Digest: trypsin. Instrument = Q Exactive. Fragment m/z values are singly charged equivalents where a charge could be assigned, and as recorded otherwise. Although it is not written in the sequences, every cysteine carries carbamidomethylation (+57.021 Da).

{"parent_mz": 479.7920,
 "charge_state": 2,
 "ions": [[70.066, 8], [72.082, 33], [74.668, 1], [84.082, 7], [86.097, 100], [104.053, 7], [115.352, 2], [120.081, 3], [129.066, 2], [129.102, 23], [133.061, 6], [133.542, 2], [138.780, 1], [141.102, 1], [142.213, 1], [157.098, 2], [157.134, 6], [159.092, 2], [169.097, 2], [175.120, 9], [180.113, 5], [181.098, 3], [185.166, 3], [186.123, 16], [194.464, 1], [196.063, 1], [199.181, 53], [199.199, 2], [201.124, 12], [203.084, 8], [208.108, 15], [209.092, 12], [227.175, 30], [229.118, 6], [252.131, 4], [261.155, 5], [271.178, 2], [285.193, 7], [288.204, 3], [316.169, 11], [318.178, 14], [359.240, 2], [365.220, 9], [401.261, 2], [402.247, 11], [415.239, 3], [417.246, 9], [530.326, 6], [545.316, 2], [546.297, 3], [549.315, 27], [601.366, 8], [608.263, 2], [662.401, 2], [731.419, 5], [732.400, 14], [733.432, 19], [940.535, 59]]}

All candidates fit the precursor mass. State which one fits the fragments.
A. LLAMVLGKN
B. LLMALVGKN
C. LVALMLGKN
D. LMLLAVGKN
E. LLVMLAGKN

B: LLMALVGKN. The counts of b and y ions that match are 6 for A, 8 for B, 3 for C, 5 for D and 5 for E.

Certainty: high
Fragment assignments:
ion	m/z
V immonium	72.082
K-NH3 immonium	84.082
L/I immonium	86.097
M immonium	104.053
internal-VG-CO	129.102
y1	133.061
internal-VG	157.098
internal-GK	186.123
a2	199.181
internal-MA	203.084
b2	227.175
y2	261.155
internal-VGK	285.193
internal-LMA	316.169
y3	318.178
internal-MALV	415.239
y4	417.246
y5	530.326
y6	601.366
y7	732.400